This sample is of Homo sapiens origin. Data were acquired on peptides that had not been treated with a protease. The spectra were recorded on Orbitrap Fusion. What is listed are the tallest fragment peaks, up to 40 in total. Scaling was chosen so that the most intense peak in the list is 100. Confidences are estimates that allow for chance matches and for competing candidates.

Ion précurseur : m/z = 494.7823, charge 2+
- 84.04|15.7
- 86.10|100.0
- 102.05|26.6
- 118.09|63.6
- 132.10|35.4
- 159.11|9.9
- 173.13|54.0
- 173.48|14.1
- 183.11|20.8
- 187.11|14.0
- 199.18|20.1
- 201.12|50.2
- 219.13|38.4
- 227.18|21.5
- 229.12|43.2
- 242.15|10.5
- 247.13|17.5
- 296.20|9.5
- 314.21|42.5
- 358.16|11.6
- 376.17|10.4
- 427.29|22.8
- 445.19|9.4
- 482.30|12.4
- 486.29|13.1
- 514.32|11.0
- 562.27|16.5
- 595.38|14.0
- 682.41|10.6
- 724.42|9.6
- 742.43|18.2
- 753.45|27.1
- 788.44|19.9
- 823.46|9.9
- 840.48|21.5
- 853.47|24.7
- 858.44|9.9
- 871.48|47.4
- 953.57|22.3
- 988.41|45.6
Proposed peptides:
#1 SLLLSVEEV	0.99
Mods: none; Calculated mass: 987.5488 Da; Share of listed intensity explained: 71%; Protein match: E3 ubiquitin-protein ligase MSL2 (MSL2, Q9HCI7); Neutral mass: 987.550 Da; Order taken from the database: S1-L2
Fragment ions: y1 118.09; y2 247.13; y3 376.17; y5 562.27; y7 788.44; b2 201.12; b3 314.21; b4 427.29; b5 514.32; b7 742.43; b8 871.48; y2-H2O 229.12; y3-H2O 358.16; b2-H2O 183.11; b3-H2O 296.20; b6-H2O 595.38; b7-H2O 724.42; b8-H2O 853.47; a2 173.13; internal SV-CO 159.11; internal SV 187.11; internal LL-CO 199.18; internal LL 227.18; internal SVEE 445.19; Imm-L/I 86.10; Imm-E 102.05